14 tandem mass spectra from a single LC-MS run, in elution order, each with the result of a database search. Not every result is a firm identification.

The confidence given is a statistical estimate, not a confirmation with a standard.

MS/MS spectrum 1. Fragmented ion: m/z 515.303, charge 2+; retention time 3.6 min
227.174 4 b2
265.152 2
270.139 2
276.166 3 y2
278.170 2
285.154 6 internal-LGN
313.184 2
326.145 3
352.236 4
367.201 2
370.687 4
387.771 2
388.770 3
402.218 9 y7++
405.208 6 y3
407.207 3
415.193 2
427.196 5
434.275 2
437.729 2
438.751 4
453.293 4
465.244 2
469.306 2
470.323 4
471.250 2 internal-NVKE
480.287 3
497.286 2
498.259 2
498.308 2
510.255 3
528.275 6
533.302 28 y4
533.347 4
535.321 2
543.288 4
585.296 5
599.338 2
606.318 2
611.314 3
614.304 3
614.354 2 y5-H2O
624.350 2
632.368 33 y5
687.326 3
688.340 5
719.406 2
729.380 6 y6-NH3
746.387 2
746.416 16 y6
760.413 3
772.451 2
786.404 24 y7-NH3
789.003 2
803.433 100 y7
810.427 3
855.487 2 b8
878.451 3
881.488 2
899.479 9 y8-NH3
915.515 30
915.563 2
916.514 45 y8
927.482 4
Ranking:
1. LLGNVKETR (confidence 99%)
PTMs: none
Backbone bonds with an ion: 8 of 8
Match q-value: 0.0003
Observed mass: 1028.591 Da
Order not fixed by the main ion series: none

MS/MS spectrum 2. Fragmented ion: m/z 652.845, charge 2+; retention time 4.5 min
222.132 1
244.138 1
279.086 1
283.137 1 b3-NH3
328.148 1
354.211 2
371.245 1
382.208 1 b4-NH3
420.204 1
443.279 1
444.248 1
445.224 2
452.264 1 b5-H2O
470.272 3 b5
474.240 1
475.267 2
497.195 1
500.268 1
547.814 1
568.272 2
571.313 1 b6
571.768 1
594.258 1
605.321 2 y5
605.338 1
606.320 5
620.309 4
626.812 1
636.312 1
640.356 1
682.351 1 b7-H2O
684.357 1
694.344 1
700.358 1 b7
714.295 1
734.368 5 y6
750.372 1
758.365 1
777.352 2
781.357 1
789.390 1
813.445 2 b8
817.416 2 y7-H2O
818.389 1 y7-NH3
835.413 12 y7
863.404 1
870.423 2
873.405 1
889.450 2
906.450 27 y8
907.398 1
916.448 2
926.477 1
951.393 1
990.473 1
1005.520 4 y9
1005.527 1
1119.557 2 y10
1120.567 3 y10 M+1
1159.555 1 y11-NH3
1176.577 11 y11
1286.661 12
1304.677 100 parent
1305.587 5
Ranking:
1. KGNVATELSTER (confidence 99%)
PTMs: none
Backbone bonds with an ion: 8 of 11
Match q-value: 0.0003
Observed mass: 1303.675 Da
Order not fixed by the main ion series: S9-R12

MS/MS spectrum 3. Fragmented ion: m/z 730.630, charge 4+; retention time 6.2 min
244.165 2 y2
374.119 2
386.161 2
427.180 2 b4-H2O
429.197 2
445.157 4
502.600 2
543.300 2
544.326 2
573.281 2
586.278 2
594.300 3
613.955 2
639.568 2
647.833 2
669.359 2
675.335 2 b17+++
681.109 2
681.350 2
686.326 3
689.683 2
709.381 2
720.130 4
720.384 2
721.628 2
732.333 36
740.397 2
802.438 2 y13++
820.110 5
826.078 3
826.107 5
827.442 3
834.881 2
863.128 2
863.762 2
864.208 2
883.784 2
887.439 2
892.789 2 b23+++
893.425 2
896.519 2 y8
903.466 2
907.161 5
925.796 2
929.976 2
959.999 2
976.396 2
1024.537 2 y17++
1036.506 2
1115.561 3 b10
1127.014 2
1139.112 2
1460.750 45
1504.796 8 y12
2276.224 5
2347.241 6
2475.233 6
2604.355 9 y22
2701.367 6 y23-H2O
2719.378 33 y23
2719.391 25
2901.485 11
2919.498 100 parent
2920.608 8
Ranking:
1. SLDEEAVKKDNSVHWERPQKPTTPK (confidence 90%)
PTMs: none
Backbone bonds with an ion: 8 of 24
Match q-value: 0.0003
Observed mass: 2918.491 Da
Order not fixed by the main ion series: S1-L2, E4-K8, K9-D10, N11-S12, H14-R17, P18-T23, P24-K25

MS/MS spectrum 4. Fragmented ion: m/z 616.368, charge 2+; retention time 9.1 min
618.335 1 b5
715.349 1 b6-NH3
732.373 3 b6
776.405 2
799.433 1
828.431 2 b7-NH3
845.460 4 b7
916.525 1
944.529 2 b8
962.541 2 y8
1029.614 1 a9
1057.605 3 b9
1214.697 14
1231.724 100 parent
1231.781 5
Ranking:
1. RLGQYNIVIR (confidence 90%)
PTMs: none
Backbone bonds with an ion: 6 of 9
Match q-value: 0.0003
Observed mass: 1230.721 Da
Order not fixed by the main ion series: R1-L2, G3-Y5

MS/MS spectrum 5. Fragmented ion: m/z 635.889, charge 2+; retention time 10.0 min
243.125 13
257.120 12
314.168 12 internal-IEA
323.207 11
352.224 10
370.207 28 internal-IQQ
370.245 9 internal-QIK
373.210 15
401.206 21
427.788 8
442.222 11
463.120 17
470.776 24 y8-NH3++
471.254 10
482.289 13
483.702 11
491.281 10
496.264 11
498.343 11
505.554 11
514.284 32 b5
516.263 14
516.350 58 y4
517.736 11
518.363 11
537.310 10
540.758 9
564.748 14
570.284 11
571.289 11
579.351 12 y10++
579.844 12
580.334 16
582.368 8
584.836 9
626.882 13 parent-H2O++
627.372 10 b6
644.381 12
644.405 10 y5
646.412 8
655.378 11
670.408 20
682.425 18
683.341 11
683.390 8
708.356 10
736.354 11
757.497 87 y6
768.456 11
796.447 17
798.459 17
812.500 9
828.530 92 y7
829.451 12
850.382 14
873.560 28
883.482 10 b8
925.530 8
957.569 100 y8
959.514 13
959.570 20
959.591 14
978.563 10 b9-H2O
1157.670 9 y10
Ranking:
1. LSIEAIQQIKK (confidence 99%)
PTMs: none
Backbone bonds with an ion: 7 of 10
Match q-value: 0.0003
Observed mass: 1269.763 Da
Order not fixed by the main ion series: S2-I3, I9-K11

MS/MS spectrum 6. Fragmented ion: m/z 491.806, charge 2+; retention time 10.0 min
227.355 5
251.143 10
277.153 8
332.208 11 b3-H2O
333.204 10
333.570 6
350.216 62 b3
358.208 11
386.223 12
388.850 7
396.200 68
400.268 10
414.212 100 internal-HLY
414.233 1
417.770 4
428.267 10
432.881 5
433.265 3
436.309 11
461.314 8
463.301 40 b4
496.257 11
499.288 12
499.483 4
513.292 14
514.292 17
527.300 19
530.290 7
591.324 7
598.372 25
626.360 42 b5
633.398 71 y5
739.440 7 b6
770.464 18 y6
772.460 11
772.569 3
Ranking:
1. LVHLYIPK (confidence 99%)
PTMs: none
Backbone bonds with an ion: 5 of 7
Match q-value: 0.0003
Observed mass: 981.597 Da
Order not fixed by the main ion series: L1-V2, P7-K8

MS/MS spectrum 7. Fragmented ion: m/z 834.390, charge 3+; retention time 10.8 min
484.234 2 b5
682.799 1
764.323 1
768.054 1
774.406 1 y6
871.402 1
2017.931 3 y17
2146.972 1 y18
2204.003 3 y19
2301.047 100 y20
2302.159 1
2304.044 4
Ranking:
1. SLPGESGEEREDVDQVTLYSYK (confidence 60%)
Observed mass: 2500.148 Da

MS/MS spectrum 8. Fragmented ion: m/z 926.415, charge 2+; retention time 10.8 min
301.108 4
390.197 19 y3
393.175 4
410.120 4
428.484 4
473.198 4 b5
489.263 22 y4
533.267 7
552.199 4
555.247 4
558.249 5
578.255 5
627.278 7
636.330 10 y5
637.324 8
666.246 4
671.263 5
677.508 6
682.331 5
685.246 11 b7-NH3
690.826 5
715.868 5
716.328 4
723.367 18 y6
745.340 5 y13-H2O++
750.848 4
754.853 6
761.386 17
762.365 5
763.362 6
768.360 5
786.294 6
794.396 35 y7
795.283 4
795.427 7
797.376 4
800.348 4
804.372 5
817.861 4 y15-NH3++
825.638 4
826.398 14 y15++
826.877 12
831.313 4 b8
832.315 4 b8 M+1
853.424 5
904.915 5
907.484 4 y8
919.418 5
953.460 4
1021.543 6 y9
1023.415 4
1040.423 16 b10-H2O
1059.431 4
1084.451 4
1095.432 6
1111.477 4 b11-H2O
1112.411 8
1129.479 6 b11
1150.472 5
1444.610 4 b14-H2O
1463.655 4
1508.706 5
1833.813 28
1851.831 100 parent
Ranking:
1. EAGSQNDENLASFVENK (confidence 99%)
PTMs: none
Backbone bonds with an ion: 9 of 16
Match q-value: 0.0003
Observed mass: 1850.815 Da
Order not fixed by the main ion series: E1-A2, G3-Q5, N6-E8, E15-K17

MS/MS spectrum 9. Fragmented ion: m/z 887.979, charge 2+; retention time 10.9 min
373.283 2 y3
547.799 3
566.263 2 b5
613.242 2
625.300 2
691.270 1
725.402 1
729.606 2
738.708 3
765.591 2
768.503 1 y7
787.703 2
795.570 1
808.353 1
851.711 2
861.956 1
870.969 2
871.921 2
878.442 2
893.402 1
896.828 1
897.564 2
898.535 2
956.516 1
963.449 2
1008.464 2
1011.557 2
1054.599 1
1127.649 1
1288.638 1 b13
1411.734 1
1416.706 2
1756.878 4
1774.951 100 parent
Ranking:
1. HNLSNNQAGAPIANLIK (confidence 90%)
PTMs: none
Backbone bonds with an ion: 4 of 16
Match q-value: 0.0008
Observed mass: 1773.943 Da
Order not fixed by the main ion series: H1-N5, N6-A10, P11-A13, L15-K17

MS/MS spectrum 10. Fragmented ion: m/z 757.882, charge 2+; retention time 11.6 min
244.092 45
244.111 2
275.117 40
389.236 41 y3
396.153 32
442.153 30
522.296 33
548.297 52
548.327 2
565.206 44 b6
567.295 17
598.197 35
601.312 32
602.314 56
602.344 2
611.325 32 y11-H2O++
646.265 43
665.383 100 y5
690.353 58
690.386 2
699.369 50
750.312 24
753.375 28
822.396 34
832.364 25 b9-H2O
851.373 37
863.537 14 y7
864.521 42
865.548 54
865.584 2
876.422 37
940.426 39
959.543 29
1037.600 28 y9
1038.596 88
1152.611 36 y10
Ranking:
1. TSSSDSSVVLYLEK (confidence 90%)
PTMs: none
Backbone bonds with an ion: 6 of 13
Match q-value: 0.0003
Observed mass: 1513.749 Da
Order not fixed by the main ion series: T1-S4, L10-Y11, L12-K14

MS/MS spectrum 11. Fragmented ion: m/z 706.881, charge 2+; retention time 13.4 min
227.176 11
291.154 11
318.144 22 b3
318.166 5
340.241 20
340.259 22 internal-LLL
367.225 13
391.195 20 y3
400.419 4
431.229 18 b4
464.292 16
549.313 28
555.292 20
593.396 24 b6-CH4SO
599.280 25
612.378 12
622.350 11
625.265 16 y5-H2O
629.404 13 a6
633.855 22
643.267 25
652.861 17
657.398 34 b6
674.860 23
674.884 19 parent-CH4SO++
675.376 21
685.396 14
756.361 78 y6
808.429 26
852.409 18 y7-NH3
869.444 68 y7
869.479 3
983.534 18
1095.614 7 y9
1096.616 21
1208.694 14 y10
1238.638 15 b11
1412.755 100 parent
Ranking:
1. M[+15.9949]GLLLLLHDTDR (confidence 99%)
PTMs: oxidation on M1
Backbone bonds with an ion: 7 of 11
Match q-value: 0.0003
Observed mass: 1411.747 Da
Order not fixed by the main ion series: M1-G2, L7-D9, T10-D11

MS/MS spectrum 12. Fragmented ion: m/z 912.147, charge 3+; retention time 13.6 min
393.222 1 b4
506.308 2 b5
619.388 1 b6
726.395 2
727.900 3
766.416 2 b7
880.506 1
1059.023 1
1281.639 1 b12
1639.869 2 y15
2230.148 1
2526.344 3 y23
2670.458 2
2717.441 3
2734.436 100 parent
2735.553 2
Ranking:
1. HAAILIM[+15.9949]LTDGEPTEGVTDRPQILK (confidence 90%)
PTMs: oxidation on M7
Backbone bonds with an ion: 7 of 24
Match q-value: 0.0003
Observed mass: 2733.419 Da
Order not fixed by the main ion series: H1-A2, A3-I4, L8-D10, G11-E12, P13-K25

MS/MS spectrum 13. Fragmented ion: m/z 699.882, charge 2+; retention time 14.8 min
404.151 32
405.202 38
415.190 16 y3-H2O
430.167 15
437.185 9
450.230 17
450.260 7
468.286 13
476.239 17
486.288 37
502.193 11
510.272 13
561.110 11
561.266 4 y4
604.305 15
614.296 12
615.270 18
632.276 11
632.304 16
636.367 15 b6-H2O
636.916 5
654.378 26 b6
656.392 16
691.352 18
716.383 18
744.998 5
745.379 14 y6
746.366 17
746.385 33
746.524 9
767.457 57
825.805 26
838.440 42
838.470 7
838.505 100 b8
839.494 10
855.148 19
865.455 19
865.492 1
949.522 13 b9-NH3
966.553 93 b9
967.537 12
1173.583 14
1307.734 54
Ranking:
1. LEALQVALQEER (confidence 80%)
Observed mass: 1397.749 Da

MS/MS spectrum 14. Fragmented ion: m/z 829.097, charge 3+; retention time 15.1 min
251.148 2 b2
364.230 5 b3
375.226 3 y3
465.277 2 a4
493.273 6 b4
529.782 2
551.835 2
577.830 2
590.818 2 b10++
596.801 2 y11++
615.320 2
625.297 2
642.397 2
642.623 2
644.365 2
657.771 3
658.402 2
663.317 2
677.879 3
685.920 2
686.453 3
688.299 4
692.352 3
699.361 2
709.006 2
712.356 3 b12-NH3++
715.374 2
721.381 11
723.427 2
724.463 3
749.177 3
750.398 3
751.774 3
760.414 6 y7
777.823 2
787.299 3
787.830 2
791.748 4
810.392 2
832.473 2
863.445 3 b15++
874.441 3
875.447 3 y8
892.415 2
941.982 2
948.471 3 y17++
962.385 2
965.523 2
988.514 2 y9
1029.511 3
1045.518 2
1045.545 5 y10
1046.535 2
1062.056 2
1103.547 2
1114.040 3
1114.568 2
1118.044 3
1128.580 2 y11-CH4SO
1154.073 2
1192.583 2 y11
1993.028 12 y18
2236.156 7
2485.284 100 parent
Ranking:
1. LHLEPGKEYLIM[+15.9949]GLDGVTQDLK (confidence 90%)
PTMs: oxidation on M12
Backbone bonds with an ion: 11 of 21
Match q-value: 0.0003
Observed mass: 2484.269 Da
Order not fixed by the main ion series: L1-H2, G6-L10, G16-Q19, D20-K22

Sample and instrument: The proteins underwent trypsin digestion.